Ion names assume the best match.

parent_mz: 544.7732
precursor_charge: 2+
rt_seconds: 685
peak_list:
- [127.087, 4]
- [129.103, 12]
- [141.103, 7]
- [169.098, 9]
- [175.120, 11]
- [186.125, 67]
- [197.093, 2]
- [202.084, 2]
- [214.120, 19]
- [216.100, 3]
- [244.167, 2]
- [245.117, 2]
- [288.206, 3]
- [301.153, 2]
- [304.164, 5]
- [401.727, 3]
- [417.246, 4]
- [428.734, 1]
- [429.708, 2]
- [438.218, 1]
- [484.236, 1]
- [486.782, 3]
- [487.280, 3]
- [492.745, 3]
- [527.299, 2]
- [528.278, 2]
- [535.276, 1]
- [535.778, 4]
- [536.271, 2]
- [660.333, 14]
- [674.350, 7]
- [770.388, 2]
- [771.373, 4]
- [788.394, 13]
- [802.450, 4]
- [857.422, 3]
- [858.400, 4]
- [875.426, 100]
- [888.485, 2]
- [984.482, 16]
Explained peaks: y1 at 175.120; a2 at 186.125; b2-NH3 at 197.093; b2 at 214.120; internal-SQ at 216.100; b3 at 301.153; y2 at 304.164; y3 at 417.246; y7-NH3++ at 429.708; y7++ at 438.218; y4-H2O at 527.299; y4-NH3 at 528.278; y5 at 660.333; y6-H2O at 770.388; y6-NH3 at 771.373; y6 at 788.394; y7-H2O at 857.422; y7-NH3 at 858.400; y7 at 875.426
Putative peptide: NVSQDQLER (secure)
Mods: none; Error: +5.5 ppm; Share of listed intensity explained: 74%; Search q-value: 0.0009; Protein: Maltodextrin phosphorylase (SAMN02745219_00188, A0A1M6AL29); Location: 60-68; Cleavage: one end was not made by the enzyme

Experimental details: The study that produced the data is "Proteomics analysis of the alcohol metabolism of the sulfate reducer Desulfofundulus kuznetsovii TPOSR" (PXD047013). The analysed material came from Desulfofundulus sp. TPOSR. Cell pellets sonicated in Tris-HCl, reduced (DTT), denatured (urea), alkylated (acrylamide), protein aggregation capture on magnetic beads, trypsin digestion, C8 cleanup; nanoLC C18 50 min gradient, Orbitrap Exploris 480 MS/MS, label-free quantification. Recorded for this sample: strain: TPOSR (DSM 110707); genome: GCF_011393055.1; material: cells; treatment: methanol (20 mM) as electron donor; time: mid-exponential phase. The proteins had been digested by trypsin. Tandem mass spectra were obtained on Orbitrap Exploris 480 by means of HCD fragmentation.